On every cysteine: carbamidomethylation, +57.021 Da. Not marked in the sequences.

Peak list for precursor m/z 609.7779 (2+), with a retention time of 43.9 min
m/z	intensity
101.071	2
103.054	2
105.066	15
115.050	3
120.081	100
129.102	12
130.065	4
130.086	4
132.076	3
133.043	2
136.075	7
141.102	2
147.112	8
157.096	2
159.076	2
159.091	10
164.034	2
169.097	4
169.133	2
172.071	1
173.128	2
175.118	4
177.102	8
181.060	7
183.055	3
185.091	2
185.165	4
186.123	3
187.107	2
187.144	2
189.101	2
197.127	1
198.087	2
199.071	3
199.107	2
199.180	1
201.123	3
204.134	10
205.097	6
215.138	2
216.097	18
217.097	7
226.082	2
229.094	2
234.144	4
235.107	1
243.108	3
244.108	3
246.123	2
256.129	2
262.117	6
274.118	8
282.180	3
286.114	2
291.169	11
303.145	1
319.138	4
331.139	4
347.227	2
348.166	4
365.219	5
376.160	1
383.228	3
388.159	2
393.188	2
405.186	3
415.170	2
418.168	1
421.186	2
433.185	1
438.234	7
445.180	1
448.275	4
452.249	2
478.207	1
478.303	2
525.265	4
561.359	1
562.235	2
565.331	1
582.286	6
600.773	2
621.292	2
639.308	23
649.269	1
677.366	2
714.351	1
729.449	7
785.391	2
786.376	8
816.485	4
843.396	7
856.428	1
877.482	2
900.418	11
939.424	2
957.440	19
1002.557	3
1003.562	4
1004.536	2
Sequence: GGFGGGFGGSFSGK
Match probability: 99%
Chemical formula: C55H75N15O17
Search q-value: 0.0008
Species: Homo sapiens
Measured neutral mass: 1217.541 Da
Specificity: one end was not made by the enzyme
Order not shown by the fragments: none
Marked peaks: 120.081 imm(F), 639.308 y7, 957.440 y11, 129.102 y1-H2O, 291.169 y3, 900.418 y10, 204.134 y2, 177.102 internal GF-CO, 786.376 y8, 147.112 y1, 843.396 y9, 217.097 internal SF-H2O, 438.234 y4, 582.286 y6, 205.097 internal GF, 262.117 b3, 348.166 a5, 130.086 y1-NH3, 525.265 y5, 319.138 b4, 186.123 y2-H2O, 405.186 a6, 244.108 b3-H2O, 115.050 b2, 415.170 b6-H2O, 939.424 y11-H2O, 562.235 b7-H2O, 621.292 y7-H2O, 600.773 precursor-H2O++, 187.107 y2-NH3, 376.160 b5, 235.107 internal SF, 433.185 b6, 172.071 internal GGG

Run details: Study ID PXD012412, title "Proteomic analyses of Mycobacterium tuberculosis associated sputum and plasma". Species in the dataset: Mycobacterium tuberculosis and Homo sapiens. Proteomic survey of sputum and blood plasma from people with active tuberculosis, latent tuberculosis and healthy individuals, aiming to find biomarkers that distinguish infection outcomes. Proteins were proteolysed with trypsin. Mass spectrometer: Q Exactive. Fragmentation method: HCD.